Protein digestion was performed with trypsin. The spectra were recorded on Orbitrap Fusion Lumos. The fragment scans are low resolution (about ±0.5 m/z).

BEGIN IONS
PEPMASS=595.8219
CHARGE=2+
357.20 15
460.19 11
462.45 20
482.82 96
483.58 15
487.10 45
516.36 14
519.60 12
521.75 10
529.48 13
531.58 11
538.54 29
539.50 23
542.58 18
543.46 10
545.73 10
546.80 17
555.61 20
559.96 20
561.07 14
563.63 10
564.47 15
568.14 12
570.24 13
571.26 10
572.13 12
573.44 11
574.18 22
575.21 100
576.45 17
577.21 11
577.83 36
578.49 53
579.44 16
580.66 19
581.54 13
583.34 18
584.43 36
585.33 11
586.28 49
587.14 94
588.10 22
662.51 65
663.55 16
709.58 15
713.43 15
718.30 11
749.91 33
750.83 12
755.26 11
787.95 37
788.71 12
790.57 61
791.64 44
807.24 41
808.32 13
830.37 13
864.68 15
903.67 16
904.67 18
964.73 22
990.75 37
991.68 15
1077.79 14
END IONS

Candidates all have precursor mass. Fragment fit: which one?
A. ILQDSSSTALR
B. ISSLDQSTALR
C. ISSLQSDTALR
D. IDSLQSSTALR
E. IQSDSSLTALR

The answer is ISSLQSDTALR, option C.

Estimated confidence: high, 99%
Interpreted peaks: y5 (575.21), y6 (662.51), y7 (790.57), y9 (990.75), y10 (1077.79), b5 (529.48), b7-H2O (713.43), y8 or b9 (903.67), p-H2O^2 (587.14), y6 isotope (663.55), y9 isotope (991.68)